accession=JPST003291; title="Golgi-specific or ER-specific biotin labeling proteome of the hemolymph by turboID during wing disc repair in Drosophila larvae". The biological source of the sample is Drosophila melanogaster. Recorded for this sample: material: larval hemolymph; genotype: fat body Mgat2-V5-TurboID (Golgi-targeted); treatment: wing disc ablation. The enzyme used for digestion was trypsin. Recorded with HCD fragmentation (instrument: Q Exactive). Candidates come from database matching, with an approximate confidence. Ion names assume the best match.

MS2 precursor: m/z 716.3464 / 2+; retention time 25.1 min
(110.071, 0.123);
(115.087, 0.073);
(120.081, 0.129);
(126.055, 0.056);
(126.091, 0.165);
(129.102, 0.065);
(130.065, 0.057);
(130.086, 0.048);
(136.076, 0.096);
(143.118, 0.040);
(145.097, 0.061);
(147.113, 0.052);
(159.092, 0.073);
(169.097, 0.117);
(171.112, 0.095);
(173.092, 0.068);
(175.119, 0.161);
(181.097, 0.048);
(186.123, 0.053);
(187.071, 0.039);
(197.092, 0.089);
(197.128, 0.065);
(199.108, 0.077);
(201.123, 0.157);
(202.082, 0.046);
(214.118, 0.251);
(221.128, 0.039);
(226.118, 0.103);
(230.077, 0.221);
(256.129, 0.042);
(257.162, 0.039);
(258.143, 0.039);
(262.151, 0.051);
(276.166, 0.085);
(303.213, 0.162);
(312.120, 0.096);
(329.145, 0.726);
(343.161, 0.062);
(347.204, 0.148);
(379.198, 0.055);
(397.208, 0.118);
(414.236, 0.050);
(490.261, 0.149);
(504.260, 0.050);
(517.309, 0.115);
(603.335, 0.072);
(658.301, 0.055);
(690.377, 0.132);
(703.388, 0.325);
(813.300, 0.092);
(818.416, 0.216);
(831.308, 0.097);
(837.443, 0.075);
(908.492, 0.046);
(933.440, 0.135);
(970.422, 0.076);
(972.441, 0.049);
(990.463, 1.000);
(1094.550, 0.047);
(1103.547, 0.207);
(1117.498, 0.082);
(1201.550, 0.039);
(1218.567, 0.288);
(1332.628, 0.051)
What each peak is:
175.12 y1+ +R
276.17 y2+ +T
347.20 y3+ +A
517.31 y4+ +K[Acetyl]
703.39 y5+ +W
818.42 y6+ +D
933.44 y7+ +D
990.46 y8+ +G
1103.55 y9+ +I
1218.57 y10+ +D
1332.63 y11+ +N
214.12 b2+ +VN
329.15 b3+ +D
1201.55 y10-NH3+
658.30 y11-NH3++
197.09 b2-NH3+
312.12 b3-NH3+
186.12 a2+
145.10 internal AT-CO
171.11 internal IG
173.09 internal AT
202.08 internal ND-CO
230.08 internal ND
343.16 internal NDI
126.09 imm K(ac)-NH3
143.12 imm K(ac)
159.09 imm W
Assignment: VNDIGDDWK[Acetyl]ATR
ID confidence: firm, 99%
Monoisotopic mass: 1430.6790 Da | Precursor error: -0.5 ppm | Bonds covered: 11 of 11 | Source protein: Avidin (AVD, P02701) | Protein positions: 127-138 | Taxon: Gallus gallus | Precursor neutral mass: 1430.678 Da | Cleavage: one end was not made by the enzyme | Residues the ladder does not order: none